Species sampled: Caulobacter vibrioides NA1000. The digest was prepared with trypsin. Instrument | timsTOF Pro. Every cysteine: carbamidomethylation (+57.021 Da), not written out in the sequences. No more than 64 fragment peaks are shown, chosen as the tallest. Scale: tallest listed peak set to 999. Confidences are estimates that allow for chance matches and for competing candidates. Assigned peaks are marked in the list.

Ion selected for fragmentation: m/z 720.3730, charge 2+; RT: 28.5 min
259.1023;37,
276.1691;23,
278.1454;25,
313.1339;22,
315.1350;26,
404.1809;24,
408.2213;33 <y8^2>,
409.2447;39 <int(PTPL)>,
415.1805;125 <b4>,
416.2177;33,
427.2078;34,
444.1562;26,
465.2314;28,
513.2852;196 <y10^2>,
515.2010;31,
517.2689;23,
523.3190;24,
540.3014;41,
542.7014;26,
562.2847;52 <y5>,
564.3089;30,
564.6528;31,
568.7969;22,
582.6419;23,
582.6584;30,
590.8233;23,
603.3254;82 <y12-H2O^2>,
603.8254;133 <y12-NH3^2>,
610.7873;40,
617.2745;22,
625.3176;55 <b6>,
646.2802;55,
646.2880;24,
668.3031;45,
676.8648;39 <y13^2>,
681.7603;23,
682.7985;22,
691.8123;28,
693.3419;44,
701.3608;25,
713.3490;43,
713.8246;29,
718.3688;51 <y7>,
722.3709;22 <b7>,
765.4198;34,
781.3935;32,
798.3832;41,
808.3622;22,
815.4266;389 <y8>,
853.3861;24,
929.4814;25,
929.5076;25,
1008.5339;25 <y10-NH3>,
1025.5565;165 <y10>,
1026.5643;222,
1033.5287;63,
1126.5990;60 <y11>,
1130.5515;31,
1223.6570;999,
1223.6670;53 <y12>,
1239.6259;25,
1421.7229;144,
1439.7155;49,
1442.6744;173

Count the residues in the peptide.
14 amino acid residues.

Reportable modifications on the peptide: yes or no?
No reportable modification.

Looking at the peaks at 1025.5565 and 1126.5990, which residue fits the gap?
The match is threonine (T): gap 101.0425, residue mass 101.0477.

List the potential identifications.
{"SEPTPLPGVSVDNK": "almost certain"}

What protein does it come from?
Dihydrolipoyl dehydrogenase (CCNA_00346, A0A0H3C3C8), residues 146 to 159.